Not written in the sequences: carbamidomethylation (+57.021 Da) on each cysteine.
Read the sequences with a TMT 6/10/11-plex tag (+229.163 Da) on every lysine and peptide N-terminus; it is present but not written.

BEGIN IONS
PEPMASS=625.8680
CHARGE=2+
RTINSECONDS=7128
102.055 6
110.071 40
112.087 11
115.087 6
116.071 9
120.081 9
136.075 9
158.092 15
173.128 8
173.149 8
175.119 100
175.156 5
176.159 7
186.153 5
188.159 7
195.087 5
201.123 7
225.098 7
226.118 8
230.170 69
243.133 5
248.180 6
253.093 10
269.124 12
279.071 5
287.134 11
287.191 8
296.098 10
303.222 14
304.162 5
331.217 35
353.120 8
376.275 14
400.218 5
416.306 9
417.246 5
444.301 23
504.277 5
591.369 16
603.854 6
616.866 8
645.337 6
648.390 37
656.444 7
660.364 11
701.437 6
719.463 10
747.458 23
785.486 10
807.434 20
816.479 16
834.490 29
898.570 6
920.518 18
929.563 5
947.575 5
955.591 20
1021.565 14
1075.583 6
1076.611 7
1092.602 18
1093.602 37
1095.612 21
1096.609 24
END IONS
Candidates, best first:
* TIFGVSLER (secure, 99%)
Modifications: only the fixed ones | Monoisotopic mass: 1249.7233 Da | Explained intensity: 60% | Backbone bonds with an ion: 8 of 8 | Protein: Arylamine N-acetyltransferase 2 (Nat2, P50295) | Position in protein: 269-277
Annotation: 175.12 = y_1 +R; 304.16 = y_2 +E; 417.25 = y_3 +L; 504.28 = y_4 +S; 660.36 = y_6 +GV; 807.43 = y_7 +F; 920.52 = y_8 +I; 331.22 = b_1 +T; 444.30 = b_2 +I; 591.37 = b_3 +F; 648.39 = b_4 +G; 747.46 = b_5 +V; 834.49 = b_6 +S; 947.58 = b_7 +L; 1076.61 = b_8 +E; 158.09 = y_1-NH3; 287.13 = y_2-NH3; 400.22 = y_3-NH3; 816.48 = b_6-H2O; 929.56 = b_7-H2O; 303.22 = a_1; 416.31 = a_2; 719.46 = a_5; 616.87 = precursor-H2O++; 173.13 = int(SL-CO); 201.12 = int(SL); 243.13 = int(LE); 102.06 = imm(E); 112.09 = imm(R-NH3); 120.08 = imm(F); 230.17 = tag ion

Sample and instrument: Taxonomy: Mus musculus. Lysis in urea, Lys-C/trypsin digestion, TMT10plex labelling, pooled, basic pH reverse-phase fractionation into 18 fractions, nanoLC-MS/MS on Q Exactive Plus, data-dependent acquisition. The sample: material: primary lung fibroblasts; tmt channels: control, hypoosmotic, hyperosmotic, low temperature, high temperature (duplicates) mixed in one run. Protein cleavage by trypsin. Spectra were acquired by HCD fragmentation.